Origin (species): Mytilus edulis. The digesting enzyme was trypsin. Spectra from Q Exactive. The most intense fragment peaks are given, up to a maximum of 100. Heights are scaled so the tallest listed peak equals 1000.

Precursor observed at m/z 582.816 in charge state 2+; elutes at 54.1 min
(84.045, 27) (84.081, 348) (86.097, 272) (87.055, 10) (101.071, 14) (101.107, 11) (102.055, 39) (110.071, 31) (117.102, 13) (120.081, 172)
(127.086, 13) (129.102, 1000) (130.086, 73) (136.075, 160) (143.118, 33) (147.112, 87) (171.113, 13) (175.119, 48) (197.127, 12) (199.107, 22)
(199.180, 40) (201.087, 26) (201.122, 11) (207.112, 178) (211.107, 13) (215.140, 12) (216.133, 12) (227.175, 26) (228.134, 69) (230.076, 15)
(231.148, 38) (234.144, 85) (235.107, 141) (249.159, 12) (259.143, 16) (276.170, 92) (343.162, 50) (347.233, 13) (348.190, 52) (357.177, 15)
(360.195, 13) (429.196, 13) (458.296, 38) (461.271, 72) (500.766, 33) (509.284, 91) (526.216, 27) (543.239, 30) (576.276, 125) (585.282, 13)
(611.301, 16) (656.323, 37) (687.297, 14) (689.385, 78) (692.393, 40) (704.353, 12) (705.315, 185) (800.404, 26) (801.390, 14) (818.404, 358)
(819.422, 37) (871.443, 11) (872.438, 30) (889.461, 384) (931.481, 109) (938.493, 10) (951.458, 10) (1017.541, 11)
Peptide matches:
1. FKAELDNLSK, probability 99%
Molecular formula: C52H85N13O17
Calculated monoisotopic mass: 1163.6186 Da
Matched intensity: 69%
Cleavages seen: 7 of 9
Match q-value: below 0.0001
Protein: AASS (MEDL_1587, A0A8S3PRE3)
Position in protein: 524-533
Organism: Mytilus edulis
Precursor neutral mass: 1163.617 Da
Residues whose order the peaks leave open: A3-E4, L5-D6
Explained peaks: y1 = 147.11 | y2 = 234.14 | y3 = 347.23 | y4 = 461.27 | y6 = 689.39 | y8 = 889.46 | y9 = 1017.54 | y9^2 = 509.28 | b2 = 276.17 | b6 = 704.35 | b7 = 818.40 | b8 = 931.48 | y1-H2O = 129.10 | y1-NH3 = 130.09 | y2-H2O = 216.13 | y8-H2O = 871.44 | y8-NH3 = 872.44 | b2-NH3 = 259.14 | b7-H2O = 800.40 | b7-NH3 = 801.39 | b9-H2O^2 = 500.77 | int(LDN) = 343.16 | int(AELD) = 429.20 | imm E-H2O = 84.05 | imm K-NH3 = 84.08 | imm L/I = 86.10 | imm N = 87.06 | imm K = 101.11 | imm E = 102.06 | imm F = 120.08